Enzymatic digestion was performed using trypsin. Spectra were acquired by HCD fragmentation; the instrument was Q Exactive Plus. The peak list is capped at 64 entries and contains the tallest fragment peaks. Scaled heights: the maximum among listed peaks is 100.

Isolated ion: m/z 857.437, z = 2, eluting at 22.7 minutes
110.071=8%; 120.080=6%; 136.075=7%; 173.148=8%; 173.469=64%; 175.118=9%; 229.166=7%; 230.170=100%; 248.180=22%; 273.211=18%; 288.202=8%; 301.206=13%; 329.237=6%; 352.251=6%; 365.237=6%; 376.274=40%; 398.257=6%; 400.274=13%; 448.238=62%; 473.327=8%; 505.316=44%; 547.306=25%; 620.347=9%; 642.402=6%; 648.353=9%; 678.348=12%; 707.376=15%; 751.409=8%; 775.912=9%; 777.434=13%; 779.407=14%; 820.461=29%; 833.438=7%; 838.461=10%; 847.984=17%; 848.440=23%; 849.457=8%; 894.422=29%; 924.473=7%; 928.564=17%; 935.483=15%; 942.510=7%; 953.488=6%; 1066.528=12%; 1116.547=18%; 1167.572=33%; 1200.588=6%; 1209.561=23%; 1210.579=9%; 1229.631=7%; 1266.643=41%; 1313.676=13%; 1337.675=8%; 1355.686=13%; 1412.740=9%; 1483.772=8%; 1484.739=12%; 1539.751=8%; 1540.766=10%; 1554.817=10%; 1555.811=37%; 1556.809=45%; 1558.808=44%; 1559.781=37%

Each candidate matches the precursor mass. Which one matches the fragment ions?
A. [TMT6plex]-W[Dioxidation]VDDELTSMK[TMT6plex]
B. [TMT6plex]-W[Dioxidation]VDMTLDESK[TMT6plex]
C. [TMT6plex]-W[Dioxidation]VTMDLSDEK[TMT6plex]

C ([TMT6plex]-W[Dioxidation]VTMDLSDEK[TMT6plex]). Matched b and y ions: 5 for A, 8 for B and 14 for C.

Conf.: 0.90
Ion assignments: 376.274 = y1, 505.316 = y2, 620.347 = y3, 707.376 = y4, 820.461 = y5, 935.483 = y6, 1066.528 = y7, 1167.572 = y8, 1266.643 = y9, 448.238 = b1, 547.306 = b2, 648.353 = b3, 894.422 = b5, 1209.561 = b8, 848.440 = p-H2O++, 230.170 = cleaved tag